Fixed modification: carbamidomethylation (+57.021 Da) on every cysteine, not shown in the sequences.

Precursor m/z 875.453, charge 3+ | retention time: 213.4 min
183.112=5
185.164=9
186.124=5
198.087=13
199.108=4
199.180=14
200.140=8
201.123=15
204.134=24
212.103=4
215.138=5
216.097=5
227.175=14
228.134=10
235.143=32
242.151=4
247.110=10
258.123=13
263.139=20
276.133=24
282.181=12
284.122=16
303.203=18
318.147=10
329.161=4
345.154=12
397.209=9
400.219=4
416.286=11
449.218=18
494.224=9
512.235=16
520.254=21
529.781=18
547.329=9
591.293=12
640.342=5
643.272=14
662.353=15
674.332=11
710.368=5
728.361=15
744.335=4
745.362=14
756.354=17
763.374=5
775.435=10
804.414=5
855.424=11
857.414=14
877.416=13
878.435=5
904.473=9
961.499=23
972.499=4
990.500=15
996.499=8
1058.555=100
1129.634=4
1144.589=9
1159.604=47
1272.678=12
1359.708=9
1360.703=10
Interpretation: YVWAATAGGIFQSITPGEIDMIVGK
Conf.: 99%
Next best: none in contention
Modifications: none
Formula: C121H186N28O35S
Calculated mass: 2623.3356 Da
Matched intensity: 75%
Bond coverage: 19 of 24
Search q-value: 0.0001
Protein: Profilin (PFN2, A0A674GRB4)
Position in protein: 265-289
Taxon: Taeniopygia guttata
Neutral mass: 2623.337 Da
Order not fixed by the main ion series: Y1-V2, T6-A7, F11-Q12, G24-K25
Assignments:
183.112=5 (int. SI-H2O)
185.164=9 (?)
186.124=5 (y2-H2O)
198.087=13 (int. QS-H2O)
199.108=4 (int. TP)
199.180=14 (?)
200.140=8 (?)
201.123=15 (int. SI)
204.134=24 (y2)
212.103=4 (?)
215.138=5 (int. IT)
216.097=5 (int. QS)
227.175=14 (?)
228.134=10 (int. GGI)
235.143=32 (a2)
242.151=4 (?)
247.110=10 (?)
258.123=13 (int. WA)
263.139=20 (b2)
276.133=24 (int. FQ)
282.181=12 (?)
284.122=16 (int. PGE)
303.203=18 (y3)
318.147=10 (?)
329.161=4 (int. WAA)
345.154=12 (?)
397.209=9 (int. PGEI)
400.219=4 (?)
416.286=11 (y4)
449.218=18 (b3)
494.224=9 (?)
512.235=16 (int. PGEID)
520.254=21 (b4)
529.781=18 (y10²⁺)
547.329=9 (y5)
591.293=12 (b5)
640.342=5 (?)
643.272=14 (int. PGEIDM)
662.353=15 (y6)
674.332=11 (b6-H2O)
710.368=5 (?)
728.361=15 (?)
744.335=4 (?)
745.362=14 (b7-H2O)
756.354=17 (?)
763.374=5 (b7)
775.435=10 (y7)
804.414=5 (?)
855.424=11 (?)
857.414=14 (?)
877.416=13 (b9)
878.435=5 (?)
904.473=9 (y8)
961.499=23 (y9)
972.499=4 (b10-H2O)
990.500=15 (b10)
996.499=8 (?)
1058.555=100 (y10)
1129.634=4 (?)
1144.589=9 (?)
1159.604=47 (y11)
1272.678=12 (y12)
1359.708=9 (y13)
1360.703=10 (y13 iso1)

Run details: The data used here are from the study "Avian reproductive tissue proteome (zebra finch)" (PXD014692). Sample organism: Taeniopygia guttata. Experimental condition: run type: fraction series; extract: RIPA buffer protein extract, SDS-PAGE in-gel tryptic digest. Digested with trypsin. Run on Q Exactive, fragmented with HCD.